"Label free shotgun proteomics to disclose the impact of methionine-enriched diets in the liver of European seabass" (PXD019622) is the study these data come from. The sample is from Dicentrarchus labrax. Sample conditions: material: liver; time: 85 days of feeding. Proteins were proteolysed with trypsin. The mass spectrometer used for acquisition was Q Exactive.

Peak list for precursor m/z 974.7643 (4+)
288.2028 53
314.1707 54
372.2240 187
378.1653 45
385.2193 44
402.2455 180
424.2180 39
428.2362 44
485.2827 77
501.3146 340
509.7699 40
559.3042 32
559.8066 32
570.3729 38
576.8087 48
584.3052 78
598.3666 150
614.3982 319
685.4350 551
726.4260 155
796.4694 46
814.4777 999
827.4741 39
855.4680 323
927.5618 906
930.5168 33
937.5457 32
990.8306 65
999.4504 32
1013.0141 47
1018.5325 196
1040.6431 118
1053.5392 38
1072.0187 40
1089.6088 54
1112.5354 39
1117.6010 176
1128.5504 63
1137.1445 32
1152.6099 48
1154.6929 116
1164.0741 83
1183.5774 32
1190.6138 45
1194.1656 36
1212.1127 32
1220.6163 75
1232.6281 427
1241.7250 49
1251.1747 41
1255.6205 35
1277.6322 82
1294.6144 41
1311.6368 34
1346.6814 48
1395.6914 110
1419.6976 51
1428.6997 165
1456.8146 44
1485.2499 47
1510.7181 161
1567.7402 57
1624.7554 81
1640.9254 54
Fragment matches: [(288.2028, "y2"), (314.1707, "internal-IEA"), (378.1653, "internal-YVD"), (385.2193, "y3-NH3"), (402.2455, "y3"), (428.2362, "b7^2"), (485.2827, "b4"), (501.3146, "y4"), (509.7699, "b8^2"), (559.3042, "b9^2"), (559.8066, "b9^2 iso1"), (570.3729, "a5"), (598.3666, "b5"), (614.3982, "y5"), (685.4350, "y6"), (726.4260, "b6"), (796.4694, "y7-H2O"), (814.4777, "y7"), (827.4741, "a7"), (855.4680, "b7"), (927.5618, "y8"), (1018.5325, "b8"), (1040.6431, "y9"), (1072.0187, "b19^2"), (1089.6088, "a9"), (1117.6010, "b9"), (1128.5504, "b20^2"), (1154.6929, "y10"), (1164.0741, "b21^2"), (1212.1127, "b22-NH3^2"), (1220.6163, "b22^2"), (1232.6281, "b10"), (1241.7250, "y11"), (1251.1747, "y24^2"), (1277.6322, "b23^2"), (1395.6914, "b11"), (1419.6976, "b26-H2O^2"), (1428.6997, "b26^2"), (1456.8146, "y13"), (1485.2499, "b27^2"), (1510.7181, "b12"), (1567.7402, "b13"), (1624.7554, "b14"), (1640.9254, "y15")]
Best hit: RISQIQEYVDYN[Deamidated]GGPGVQHIALNTSNIIEAIVNLR
Match confidence: 98%
Explained intensity: 87%
Bonds covered: 26 of 34
Protein: 4-hydroxyphenylpyruvate dioxygenase (hpda, A0A8C4GVK9)
Organism: Dicentrarchus labrax
Neutral mass: 3895.028 Da